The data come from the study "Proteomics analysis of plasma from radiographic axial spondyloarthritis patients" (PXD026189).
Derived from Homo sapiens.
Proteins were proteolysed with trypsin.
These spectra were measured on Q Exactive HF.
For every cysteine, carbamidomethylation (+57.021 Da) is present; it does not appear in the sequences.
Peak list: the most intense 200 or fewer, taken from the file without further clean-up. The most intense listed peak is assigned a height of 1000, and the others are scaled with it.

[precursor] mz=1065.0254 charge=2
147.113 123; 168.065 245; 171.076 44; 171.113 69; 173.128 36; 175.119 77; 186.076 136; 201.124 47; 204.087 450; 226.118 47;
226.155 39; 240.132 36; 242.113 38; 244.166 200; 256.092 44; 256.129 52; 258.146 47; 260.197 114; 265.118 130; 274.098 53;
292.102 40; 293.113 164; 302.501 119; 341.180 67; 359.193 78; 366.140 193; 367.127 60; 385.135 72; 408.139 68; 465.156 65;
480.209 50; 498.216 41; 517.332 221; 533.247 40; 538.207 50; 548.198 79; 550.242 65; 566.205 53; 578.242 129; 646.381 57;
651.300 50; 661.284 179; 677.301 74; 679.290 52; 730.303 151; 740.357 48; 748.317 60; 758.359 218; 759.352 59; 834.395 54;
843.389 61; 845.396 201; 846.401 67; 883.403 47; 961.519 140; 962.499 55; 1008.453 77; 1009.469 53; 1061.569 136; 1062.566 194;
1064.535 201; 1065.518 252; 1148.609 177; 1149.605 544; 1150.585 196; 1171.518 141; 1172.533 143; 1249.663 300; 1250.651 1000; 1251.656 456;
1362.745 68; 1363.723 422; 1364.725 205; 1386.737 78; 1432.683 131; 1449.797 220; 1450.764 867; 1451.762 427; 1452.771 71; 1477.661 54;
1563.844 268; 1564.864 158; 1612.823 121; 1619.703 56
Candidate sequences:
- YEDGTLSLTSTSDLQ(+0.98)SGIIK [secure, 99%]
Calculated monoisotopic mass: 2128.0423 Da; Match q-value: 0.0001; Order not shown by the fragments: Y1-E2, S12-L14, S16-I18
Explained peaks: 1250.651: y12; 1450.764: y14; 1149.605: y11; 1251.656: y12 isotope; 1451.762: y14 isotope; 1363.723: y13; 1563.844: y15; 517.332: y5; 1364.725: y13 isotope; 1062.566: y10; 661.284: b6-H2O; 293.113: b2; 961.519: y9; 265.118: a2; 147.113: y1; 260.197: y2; 548.198: b5-H2O; 359.193: int. GTLS; 1452.771: y14 2nd isotope; 171.113: int. GI; 408.139: b3; 465.156: b4; 748.317: b7-H2O; 646.381: y6; 566.205: b5; 679.290: b6; 651.300: a6; 258.146: int. SGI; 201.124: int. LS; 173.128: int. LS-CO; 240.132: int. SGI-H2O